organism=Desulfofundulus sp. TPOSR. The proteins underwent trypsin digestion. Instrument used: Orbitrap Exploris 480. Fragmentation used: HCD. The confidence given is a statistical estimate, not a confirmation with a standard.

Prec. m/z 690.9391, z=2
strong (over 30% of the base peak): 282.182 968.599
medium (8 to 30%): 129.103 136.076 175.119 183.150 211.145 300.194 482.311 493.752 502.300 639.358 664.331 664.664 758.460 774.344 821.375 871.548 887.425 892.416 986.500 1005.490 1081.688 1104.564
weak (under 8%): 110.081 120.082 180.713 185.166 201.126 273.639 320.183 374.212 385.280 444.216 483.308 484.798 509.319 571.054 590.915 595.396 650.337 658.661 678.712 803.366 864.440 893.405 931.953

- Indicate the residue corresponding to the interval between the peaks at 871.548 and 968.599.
  Here the gap is 97.051, a match for proline (P) with its residue mass of 97.053.

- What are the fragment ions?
  968.599 is y8+, 282.182 is b3-H2O+, 482.311 is y4+, 758.460 is y6+, 300.194 is b3+, 183.150 is internal-IP-CO, 136.076 is Y immonium, 871.548 is y7+, 211.145 is internal-IP, 175.119 is y1+, 1081.688 is y9+, 595.396 is y5+, 201.126 is b2+, 484.798 is y8++, 374.212 is internal-PIY

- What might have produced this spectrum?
  LSVIPIYIPPLR, very high, 99%

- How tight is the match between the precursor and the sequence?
  The calculated m/z is 690.9343, so the error is +6.9 ppm.